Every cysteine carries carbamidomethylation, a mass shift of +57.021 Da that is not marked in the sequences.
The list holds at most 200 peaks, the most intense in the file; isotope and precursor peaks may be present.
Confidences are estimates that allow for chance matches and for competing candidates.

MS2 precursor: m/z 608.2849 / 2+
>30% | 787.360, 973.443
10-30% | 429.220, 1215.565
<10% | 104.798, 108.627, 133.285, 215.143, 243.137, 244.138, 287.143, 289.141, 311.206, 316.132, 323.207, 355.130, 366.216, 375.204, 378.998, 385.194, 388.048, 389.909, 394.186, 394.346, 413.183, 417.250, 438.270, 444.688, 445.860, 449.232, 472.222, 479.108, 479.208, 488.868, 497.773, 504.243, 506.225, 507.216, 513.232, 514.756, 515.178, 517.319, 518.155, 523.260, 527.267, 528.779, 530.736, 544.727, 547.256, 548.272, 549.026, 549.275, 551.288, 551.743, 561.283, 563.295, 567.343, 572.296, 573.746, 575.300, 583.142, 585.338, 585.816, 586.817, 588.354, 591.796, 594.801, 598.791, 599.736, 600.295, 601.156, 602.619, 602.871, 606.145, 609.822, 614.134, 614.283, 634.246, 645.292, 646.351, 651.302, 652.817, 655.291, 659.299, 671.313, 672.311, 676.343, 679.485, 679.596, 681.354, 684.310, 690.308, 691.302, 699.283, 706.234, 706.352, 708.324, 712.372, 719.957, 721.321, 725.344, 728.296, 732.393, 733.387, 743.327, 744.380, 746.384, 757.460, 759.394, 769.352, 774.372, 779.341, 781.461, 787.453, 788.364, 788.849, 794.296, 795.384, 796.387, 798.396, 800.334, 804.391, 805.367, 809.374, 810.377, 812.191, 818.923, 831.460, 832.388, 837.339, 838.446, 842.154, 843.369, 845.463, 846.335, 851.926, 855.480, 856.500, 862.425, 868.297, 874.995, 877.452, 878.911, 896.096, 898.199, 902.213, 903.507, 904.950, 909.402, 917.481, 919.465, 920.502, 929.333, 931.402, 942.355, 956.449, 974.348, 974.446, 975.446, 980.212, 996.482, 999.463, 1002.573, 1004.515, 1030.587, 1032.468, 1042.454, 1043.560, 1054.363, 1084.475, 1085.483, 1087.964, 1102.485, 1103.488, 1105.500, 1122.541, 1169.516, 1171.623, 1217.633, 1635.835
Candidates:
* IEWPEDAAER | near certain, 98%
PTMs: none | Formula: C53H78N14O19 | Theoretical neutral mass: 1214.5568 Da | Mass error: -1.2 ppm | Matched intensity: 59% | Bond coverage: 5 of 9 | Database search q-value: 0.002 | Stretches of unproven order: E5-A7, A8-R10
Identified fragments:
215.143  a2+
243.137  b2+
244.138  b2+ M+1
316.132  internal-EW
375.204  y3+
394.186  y7++
413.183  internal-EWP
429.220  b3+
551.743  y9++
672.311  y6-H2O+
690.308  y6+
769.352  y7-H2O+
787.360  y7+
788.364  y7+ M+1
973.443  y8+
974.446  y8+ M+1
975.446  y8+ M+2
1084.475  y9-H2O+
1085.483  y9-H2O+ M+1
1102.485  y9+
1103.488  y9+ M+1
1215.565  p+

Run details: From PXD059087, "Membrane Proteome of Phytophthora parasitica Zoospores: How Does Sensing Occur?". Organism(s): Phytophthora nicotianae. Conditions of this sample: material: zoospore cell body membrane fraction; time: zoospore stage; medium: V8 liquid medium, then 2% water agar for 7 days, zoospores released in water; extract: membrane-enriched (Mem-PER), SDS-PAGE gel band in-gel tryptic digest. The proteins were cleaved with trypsin. Measurements were performed with timsTOF Pro as the instrument.